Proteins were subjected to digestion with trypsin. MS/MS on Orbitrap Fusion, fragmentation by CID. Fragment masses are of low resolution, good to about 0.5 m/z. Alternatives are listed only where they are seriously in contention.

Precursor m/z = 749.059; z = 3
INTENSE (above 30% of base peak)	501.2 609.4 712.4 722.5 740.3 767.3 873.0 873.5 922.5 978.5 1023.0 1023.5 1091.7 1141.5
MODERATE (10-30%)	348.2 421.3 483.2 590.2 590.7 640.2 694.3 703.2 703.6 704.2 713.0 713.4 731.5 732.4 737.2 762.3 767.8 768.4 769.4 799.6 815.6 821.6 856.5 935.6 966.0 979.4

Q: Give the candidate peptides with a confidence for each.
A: AENSVFAHPLPFNVIPHIDK (firm)

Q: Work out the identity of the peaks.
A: 873.0: y15++ | 609.4: y5 | 1023.0: y18++ | 722.5: y6 | 922.5: y16++ | 501.2: b5 | 483.2: b5-H2O | 856.5: b8 | 966.0: y17++ | 590.2: y10++ | 762.3: b14++ | 799.6: y14++ | 935.6: y8 | 821.6: y7 | 713.0: b13++

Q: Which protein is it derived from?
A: aspartate-semialdehyde dehydrogenase (AB1Y20_021501, A0AB34JIF0), residues 239 to 258.

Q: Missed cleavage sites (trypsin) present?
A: None present.

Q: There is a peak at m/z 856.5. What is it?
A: The signal at m/z 856.5 is annotated b8: the first 8 residues (AENSVFAH), charge 1+.

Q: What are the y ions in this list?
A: y5, y6, y7, y8, y10, y14, y15, y16, y17 and y18.